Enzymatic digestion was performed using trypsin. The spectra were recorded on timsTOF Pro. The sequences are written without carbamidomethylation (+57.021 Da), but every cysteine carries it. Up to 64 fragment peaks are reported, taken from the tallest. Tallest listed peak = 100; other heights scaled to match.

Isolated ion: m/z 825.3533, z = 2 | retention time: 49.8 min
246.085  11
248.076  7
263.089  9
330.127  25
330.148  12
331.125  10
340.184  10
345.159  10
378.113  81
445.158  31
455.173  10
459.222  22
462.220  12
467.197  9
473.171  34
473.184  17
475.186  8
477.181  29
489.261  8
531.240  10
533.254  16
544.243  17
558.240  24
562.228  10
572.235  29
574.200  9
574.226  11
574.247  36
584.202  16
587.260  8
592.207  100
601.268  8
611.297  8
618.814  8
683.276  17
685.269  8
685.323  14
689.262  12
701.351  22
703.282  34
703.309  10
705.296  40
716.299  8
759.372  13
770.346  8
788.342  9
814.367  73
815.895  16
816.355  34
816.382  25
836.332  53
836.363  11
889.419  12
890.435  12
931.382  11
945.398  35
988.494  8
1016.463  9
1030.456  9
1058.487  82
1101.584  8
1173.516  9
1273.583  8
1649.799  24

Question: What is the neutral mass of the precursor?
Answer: Using (m/z − 1.00728) × 2, the mass is 1648.692 Da.

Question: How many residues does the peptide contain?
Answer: 14 amino acid residues.

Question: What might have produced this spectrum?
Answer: LEPMEDVMIDVDDE (confidence 99%)

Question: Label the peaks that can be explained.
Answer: y2 263.09, int(DVD) 330.13, b3 340.18, y3 378.11, int(DVDD) 445.16, int(DVMI) 459.22, int(PMED) 473.17, int(MEDV) 475.19, y4 477.18, int(PMEDV) 572.24, y5-H2O 574.20, y5 592.21, int(PMEDVM) 703.28, y6 705.30, b7 814.37, prec-H2O++ 816.36, y7 836.33, b8 945.40, b9 1058.49, b10 1173.52